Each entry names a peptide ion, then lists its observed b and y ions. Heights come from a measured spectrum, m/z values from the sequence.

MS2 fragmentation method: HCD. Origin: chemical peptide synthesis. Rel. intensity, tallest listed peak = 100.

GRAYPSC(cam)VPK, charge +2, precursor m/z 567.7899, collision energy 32
921.450/2% = y8, 891.414/55% = b8, 850.413/1% = y7, 792.346/33% = b7, 687.349/5% = y6, 632.315/6% = b6,
545.283/1% = b5, 503.265/1% = y4, 494.737/1% = b9++, 448.230/6% = b4, 446.211/1% = b8++, 396.677/4% = b7++,
343.234/3% = y3, 316.661/3% = b6++, 285.167/1% = b3, 273.145/3% = b5++, 244.166/100% = y2, 214.130/2% = b2,
147.113/10% = y1

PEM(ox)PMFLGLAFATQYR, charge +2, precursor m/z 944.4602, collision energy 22
1514.782/51% = y13, 1286.689/16% = y11, 1250.595/5% = b11, 1139.621/39% = y10, 1103.526/14% = b10, 1032.489/20% = b9,
1026.537/65% = y9, 969.515/6% = y8, 919.405/6% = b8, 862.384/43% = b7, 856.431/33% = y7, 831.413/49% = y14++,
785.394/19% = y6, 757.895/12% = y13++, 749.300/21% = b6, 638.326/14% = y5, 602.231/14% = b5, 567.289/16% = y4,
466.241/5% = y3, 374.138/100% = b3, 227.103/4% = b2, 175.119/7% = y1

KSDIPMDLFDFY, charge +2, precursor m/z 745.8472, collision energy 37
1162.545/57% = b10, 1047.518/8% = b9, 900.450/51% = b8, 787.365/99% = b7, 672.339/26% = b6, 541.298/6% = b5,
444.245/95% = b4, 331.161/60% = b3, 329.150/70% = y2, 216.134/11% = b2, 182.081/100% = y1

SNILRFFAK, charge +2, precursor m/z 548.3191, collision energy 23
949.525/100% = b8, 894.556/21% = y7, 878.488/44% = b7, 781.472/43% = y6, 731.420/14% = b6, 668.388/19% = y5,
584.352/18% = b5, 512.287/11% = y4, 504.803/11% = y8++, 475.266/9% = b8++, 447.782/23% = y7++, 365.218/4% = y3,
315.166/23% = b3, 218.150/38% = y2, 202.082/54% = b2, 147.113/59% = y1

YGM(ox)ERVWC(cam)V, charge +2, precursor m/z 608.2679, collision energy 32
1098.450/10% = b8, 1052.465/48% = y8, 995.444/18% = y7, 938.419/78% = b7, 848.408/37% = y6, 752.340/49% = b6,
719.366/18% = y5, 653.271/39% = b5, 549.728/19% = b8++, 526.736/3% = y8++, 469.713/13% = b7++, 464.196/9% = y3,
376.673/5% = b6++, 368.127/9% = b3, 327.139/2% = b5++, 278.117/100% = y2, 221.092/23% = b2, 118.086/14% = y1

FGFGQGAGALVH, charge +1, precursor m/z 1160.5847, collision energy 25
1013.516/3% = y11, 1005.515/100% = b11, 956.495/13% = y10, 906.447/59% = b10, 809.426/21% = y9, 793.363/30% = b9,
752.405/4% = y8, 722.326/4% = b8, 665.304/6% = b7, 624.346/33% = y7, 594.267/4% = b6, 567.325/9% = y6,
537.246/5% = b5, 496.288/25% = y5, 439.266/9% = y4, 368.229/8% = y3, 255.145/6% = y2, 156.077/9% = y1

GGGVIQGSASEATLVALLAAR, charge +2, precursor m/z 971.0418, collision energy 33
1429.801/100% = y15, 1372.779/25% = y14, 1285.747/23% = y13, 1214.710/38% = y12, 1127.678/14% = y11, 998.636/21% = y10,
927.599/17% = y9, 826.551/9% = y8, 814.405/2% = b10, 713.467/14% = y7, 656.336/3% = b8, 614.398/21% = y6,
569.304/3% = b7, 543.361/9% = y5, 512.283/14% = b6, 430.277/12% = y4, 384.224/2% = b5, 317.193/11% = y3,
271.140/7% = b4, 246.156/4% = y2, 175.119/7% = y1

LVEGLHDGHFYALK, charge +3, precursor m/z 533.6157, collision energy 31
1087.532/3% = y9, 950.473/11% = y8, 835.446/7% = y7, 778.425/5% = y6, 743.378/37% = y13++, 693.844/100% = y12++,
670.325/8% = b12++, 641.366/6% = y5, 629.322/36% = y11++, 600.812/7% = y10++, 544.270/28% = y9++, 494.297/4% = y4,
479.741/2% = b9++, 475.740/3% = y8++, 418.227/3% = y7++, 399.224/1% = b4, 389.716/2% = y6++, 342.202/2% = b3,
331.234/8% = y3, 325.187/2% = b6++, 260.197/10% = y2, 213.160/26% = b2, 147.113/21% = y1

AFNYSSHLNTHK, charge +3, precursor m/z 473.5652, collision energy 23
1086.533/1% = y9, 923.469/3% = y8, 836.437/1% = y7, 749.405/1% = y6, 674.326/14% = y11++, 636.791/1% = b11++,
612.346/1% = y5, 600.791/100% = y10++, 543.770/20% = y9++, 499.262/1% = y4, 496.219/1% = b4, 462.238/10% = y8++,
418.722/1% = y7++, 385.219/1% = y3, 375.206/1% = y6++, 333.156/3% = b3, 284.172/1% = y2, 219.113/15% = b2,
147.113/1% = y1

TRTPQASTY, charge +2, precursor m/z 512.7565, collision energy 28
843.432/91% = b8, 767.357/7% = y7, 742.384/98% = b7, 666.309/6% = y6, 655.352/99% = b6, 584.315/52% = b5,
441.198/5% = y4, 422.220/7% = b8++, 371.696/8% = b7++, 370.161/9% = y3, 359.204/12% = b3, 328.180/15% = b6++,
292.661/13% = b5++, 283.129/87% = y2, 258.156/11% = b2, 182.081/100% = y1

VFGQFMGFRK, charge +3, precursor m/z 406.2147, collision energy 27
970.493/8% = y8, 913.471/6% = y7, 785.413/84% = y6, 638.344/60% = y5, 579.293/4% = b5, 559.284/100% = y9++,
507.304/76% = y4, 485.750/95% = y8++, 457.239/13% = y7++, 450.282/8% = y3, 432.224/3% = b4, 393.210/18% = y6++,
319.676/3% = y5++, 303.214/6% = y2, 254.156/2% = y4++, 247.144/13% = b2, 147.113/21% = y1